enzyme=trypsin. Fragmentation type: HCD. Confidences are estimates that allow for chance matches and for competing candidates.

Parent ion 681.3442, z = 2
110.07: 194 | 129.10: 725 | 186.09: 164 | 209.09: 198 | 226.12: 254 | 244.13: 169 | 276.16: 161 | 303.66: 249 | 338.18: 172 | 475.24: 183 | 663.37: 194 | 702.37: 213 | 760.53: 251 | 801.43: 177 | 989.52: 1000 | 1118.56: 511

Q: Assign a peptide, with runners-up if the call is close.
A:
1. DKESTVQVHYR - very strong, 99%

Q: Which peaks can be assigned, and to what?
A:
  989.52 y8
  1118.56 y9
  226.12 b2-H2O
  702.37 y5
  110.07 imm(H)
  475.24 y3
  801.43 y6
  338.18 y2
  244.13 b2

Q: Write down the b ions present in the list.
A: b2.

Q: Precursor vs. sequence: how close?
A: A theoretical m/z of 681.3440 puts the error at +0.2 ppm.

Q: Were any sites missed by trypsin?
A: Total missed: 1 (after K2).